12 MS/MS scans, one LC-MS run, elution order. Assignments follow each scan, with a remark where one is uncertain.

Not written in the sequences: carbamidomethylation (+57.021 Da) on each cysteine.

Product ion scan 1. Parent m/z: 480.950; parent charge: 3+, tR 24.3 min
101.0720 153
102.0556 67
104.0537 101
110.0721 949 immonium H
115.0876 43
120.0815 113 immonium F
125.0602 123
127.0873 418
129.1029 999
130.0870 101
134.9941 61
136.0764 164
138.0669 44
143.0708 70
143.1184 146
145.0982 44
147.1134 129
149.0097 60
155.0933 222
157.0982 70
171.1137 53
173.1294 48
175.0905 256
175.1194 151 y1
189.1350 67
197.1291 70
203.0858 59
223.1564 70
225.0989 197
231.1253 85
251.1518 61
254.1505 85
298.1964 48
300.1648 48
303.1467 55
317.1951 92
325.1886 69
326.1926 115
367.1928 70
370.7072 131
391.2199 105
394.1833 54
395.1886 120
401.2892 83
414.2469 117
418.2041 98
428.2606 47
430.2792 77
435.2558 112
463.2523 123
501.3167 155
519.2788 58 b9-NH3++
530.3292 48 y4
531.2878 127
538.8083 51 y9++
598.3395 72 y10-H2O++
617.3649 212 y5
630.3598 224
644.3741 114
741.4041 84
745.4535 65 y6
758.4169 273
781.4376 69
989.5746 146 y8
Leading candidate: VKHSPFKSE(me)LVR - 40%; alternatively VKHSPFKSELVR(me) - 30%

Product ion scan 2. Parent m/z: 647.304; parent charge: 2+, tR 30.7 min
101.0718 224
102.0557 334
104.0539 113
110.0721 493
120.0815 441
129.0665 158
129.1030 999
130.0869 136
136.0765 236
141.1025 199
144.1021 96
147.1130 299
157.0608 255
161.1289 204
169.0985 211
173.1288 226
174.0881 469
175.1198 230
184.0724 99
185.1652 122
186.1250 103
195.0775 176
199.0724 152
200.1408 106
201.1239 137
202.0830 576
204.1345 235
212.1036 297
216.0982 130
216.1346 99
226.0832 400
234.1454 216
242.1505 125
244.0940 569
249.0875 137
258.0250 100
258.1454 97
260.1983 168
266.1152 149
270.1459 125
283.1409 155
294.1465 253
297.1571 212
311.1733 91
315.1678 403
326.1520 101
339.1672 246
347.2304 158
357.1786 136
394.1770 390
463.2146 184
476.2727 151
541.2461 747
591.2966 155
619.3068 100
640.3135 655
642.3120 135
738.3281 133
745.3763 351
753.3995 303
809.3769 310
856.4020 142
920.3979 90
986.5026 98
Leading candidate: not identified

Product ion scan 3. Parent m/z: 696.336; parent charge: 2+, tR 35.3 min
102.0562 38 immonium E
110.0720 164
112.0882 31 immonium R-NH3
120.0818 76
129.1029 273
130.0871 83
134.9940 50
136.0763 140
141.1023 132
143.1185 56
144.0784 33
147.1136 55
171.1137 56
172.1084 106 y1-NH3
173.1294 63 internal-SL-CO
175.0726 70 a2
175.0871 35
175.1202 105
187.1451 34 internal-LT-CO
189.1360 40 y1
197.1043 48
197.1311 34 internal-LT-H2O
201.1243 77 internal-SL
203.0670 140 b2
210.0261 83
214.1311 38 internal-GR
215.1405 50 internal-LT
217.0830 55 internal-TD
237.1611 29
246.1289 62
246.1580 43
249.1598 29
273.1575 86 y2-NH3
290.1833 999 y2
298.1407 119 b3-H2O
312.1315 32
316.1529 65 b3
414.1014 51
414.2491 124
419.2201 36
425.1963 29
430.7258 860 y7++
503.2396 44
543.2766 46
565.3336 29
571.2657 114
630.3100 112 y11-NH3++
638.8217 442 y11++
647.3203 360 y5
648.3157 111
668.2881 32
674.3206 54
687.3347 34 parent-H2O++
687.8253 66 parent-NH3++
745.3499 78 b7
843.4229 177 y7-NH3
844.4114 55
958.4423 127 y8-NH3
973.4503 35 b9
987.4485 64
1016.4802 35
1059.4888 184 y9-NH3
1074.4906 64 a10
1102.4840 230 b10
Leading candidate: DSLTDGRPMETR(me) - 90%
Theoretical neutral mass: 1390.6511 Da

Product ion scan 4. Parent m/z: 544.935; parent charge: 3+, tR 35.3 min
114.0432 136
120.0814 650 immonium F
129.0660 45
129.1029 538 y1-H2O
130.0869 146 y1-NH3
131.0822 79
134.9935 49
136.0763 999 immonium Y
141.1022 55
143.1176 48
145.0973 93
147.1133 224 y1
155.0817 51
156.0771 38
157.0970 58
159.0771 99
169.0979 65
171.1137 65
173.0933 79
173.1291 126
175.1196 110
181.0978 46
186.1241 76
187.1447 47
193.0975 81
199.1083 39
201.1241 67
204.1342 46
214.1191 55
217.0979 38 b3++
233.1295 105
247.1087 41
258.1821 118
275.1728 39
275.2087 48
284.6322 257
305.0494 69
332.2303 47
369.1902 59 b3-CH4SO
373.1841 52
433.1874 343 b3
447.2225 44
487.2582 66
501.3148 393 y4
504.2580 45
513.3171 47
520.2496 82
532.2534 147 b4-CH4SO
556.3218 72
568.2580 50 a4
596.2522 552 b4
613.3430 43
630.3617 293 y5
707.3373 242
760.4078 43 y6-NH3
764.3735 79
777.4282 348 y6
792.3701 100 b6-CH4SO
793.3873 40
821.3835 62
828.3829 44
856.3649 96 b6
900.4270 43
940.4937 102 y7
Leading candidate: RM(ox)EYPYFESR(me)PK - 65%

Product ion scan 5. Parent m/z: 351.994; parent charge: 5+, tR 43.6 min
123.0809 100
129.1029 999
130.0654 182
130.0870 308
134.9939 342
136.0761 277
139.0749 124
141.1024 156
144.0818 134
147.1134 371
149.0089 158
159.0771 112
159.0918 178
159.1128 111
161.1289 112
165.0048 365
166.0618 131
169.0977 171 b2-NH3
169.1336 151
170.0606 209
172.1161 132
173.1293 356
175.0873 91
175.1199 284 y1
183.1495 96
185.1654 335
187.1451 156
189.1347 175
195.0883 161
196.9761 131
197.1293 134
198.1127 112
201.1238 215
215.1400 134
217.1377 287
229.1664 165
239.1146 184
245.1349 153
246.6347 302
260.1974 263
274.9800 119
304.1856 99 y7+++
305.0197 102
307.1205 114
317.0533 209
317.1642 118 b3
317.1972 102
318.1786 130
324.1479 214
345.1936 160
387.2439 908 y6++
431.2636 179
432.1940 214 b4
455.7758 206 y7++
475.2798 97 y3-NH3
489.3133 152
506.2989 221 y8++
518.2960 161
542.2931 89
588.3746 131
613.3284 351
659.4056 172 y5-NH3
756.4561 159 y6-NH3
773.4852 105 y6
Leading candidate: KGMDAELTHPAIFR(me)R - 35%

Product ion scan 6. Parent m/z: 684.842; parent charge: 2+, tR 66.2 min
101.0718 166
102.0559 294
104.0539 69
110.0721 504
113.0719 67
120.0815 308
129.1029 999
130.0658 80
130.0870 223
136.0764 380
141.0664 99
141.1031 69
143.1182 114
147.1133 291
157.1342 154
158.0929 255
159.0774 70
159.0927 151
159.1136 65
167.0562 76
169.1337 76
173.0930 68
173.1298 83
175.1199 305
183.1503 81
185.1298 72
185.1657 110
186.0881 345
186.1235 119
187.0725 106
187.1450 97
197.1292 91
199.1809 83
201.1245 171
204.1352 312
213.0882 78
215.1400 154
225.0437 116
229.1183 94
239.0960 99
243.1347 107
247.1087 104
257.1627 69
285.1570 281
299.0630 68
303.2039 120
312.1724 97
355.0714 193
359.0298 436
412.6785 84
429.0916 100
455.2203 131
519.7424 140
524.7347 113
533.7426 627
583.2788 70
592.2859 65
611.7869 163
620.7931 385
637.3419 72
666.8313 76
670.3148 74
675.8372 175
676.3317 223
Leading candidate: unidentified

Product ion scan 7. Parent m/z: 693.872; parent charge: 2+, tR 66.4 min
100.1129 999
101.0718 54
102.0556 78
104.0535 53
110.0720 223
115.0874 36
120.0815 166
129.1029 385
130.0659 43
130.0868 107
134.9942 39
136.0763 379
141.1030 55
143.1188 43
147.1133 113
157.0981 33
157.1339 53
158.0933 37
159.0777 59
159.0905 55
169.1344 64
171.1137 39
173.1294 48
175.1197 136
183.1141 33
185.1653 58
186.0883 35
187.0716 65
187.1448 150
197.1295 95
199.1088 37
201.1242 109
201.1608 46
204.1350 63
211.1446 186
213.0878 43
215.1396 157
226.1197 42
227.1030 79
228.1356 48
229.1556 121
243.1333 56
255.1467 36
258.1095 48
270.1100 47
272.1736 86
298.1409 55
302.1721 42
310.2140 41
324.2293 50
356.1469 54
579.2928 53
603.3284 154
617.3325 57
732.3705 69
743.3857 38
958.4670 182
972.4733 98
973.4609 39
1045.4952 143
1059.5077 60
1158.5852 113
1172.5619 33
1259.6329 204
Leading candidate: none found

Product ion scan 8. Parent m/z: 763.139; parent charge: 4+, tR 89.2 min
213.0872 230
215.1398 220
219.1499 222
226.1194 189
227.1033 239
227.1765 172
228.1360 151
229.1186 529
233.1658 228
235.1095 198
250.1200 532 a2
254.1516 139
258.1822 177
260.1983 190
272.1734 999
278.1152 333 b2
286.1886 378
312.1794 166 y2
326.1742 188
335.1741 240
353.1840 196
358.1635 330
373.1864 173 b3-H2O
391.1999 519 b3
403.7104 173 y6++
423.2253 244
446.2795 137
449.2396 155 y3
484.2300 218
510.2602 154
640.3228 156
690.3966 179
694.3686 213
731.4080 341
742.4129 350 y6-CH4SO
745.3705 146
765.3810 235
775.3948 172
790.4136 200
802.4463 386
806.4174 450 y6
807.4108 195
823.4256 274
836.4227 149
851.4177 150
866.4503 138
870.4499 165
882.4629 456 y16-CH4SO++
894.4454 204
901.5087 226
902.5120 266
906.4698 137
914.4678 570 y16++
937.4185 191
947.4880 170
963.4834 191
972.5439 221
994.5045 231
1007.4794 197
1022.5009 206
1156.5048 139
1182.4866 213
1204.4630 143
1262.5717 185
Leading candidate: NYLFTPGPTMVPPEVSLAEAQPM(ox)IHHR via the M+1 peak - 55%

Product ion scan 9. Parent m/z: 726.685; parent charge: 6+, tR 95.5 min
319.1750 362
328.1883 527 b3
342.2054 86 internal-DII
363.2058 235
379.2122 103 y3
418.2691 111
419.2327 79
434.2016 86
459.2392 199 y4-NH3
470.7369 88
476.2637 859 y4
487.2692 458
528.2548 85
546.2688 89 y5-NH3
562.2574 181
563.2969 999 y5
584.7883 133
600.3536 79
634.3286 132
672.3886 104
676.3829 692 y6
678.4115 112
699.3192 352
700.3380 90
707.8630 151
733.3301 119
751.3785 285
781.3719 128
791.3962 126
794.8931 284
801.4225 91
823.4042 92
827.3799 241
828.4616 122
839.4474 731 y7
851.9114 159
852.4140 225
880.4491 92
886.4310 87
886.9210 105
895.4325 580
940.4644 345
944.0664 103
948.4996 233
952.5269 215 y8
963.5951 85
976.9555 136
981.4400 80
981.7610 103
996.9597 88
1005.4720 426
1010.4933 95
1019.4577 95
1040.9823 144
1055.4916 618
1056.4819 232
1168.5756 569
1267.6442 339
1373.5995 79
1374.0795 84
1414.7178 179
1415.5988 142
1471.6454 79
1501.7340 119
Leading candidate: VDIITESNFLHLTKDEDEHHHDEDDSGGTILYLSPGFR via the M+3 peak - 55%

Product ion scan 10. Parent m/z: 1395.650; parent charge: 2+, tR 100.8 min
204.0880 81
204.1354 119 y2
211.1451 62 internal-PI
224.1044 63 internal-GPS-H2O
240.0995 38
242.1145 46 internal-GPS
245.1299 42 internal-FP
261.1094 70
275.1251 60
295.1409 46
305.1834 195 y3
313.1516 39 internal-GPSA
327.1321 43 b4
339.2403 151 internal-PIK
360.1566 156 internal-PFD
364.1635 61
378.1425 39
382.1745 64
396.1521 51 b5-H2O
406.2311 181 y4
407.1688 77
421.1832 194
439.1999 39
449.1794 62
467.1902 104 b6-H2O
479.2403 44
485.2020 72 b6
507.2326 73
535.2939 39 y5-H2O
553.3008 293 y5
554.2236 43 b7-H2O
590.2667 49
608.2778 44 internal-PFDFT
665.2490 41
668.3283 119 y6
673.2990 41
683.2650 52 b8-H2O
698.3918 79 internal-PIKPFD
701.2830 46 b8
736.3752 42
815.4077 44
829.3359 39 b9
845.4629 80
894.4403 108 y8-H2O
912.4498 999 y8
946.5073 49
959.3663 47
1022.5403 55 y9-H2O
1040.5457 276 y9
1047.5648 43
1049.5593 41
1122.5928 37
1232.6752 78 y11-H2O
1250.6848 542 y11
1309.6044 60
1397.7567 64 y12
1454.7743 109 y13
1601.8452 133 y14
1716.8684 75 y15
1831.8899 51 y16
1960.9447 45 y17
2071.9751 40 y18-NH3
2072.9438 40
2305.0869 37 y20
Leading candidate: GDGPSASEQEDDFGFPIKPFDFTTGK via the M+1 peak - 90%
Theoretical neutral mass: 2788.2504 Da

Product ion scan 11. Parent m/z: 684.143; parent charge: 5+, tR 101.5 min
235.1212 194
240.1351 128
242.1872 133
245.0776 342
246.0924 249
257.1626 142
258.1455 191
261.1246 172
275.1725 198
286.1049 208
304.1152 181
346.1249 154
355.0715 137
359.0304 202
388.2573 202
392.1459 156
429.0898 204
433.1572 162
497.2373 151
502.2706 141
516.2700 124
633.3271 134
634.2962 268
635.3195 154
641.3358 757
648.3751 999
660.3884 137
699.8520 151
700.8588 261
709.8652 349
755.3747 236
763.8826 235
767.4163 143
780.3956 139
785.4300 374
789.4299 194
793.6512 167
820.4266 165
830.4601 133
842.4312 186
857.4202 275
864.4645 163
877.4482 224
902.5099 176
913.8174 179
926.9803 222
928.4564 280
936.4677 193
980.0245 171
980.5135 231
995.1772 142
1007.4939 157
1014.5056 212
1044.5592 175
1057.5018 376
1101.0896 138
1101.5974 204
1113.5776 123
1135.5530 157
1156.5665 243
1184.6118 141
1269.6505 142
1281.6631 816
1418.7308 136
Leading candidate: unknown

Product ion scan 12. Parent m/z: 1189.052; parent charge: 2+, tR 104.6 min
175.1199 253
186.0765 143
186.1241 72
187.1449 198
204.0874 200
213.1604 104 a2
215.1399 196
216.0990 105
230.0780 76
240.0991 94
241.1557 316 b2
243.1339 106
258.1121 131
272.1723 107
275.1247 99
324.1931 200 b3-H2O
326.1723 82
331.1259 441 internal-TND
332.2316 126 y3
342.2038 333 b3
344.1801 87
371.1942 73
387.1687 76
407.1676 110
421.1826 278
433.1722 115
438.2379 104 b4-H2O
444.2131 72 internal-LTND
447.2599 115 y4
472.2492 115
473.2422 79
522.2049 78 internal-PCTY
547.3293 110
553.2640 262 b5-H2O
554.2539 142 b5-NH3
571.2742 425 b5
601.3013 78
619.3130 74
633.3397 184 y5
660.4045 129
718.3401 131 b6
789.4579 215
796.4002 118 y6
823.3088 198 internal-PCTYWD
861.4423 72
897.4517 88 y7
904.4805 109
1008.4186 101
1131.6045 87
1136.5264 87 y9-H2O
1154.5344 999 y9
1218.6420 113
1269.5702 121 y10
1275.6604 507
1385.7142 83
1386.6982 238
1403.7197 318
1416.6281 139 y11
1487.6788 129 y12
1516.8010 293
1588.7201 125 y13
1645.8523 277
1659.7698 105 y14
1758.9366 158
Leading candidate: (fo)-VLTNDFATAFDPCTYWDGKK - 85%
Theoretical neutral mass: 2376.0732 Da

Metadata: Species in the dataset: Candidatus Kuenenia stuttgartensis and Candidatus Brocadia sapporoensis. Bead-beating lysis, TCA precipitation, reduction/alkylation, trypsin digestion, HLB desalting, optional ZIC glycopeptide enrichment or in-gel digestion; nanoLC C18 on Q Exactive Plus, DDA top10 (MS2 17K or 140K resolution). Conditions of this sample: material: enrichment culture biomass. Protease for the digest: trypsin. Fragment ions were generated by HCD.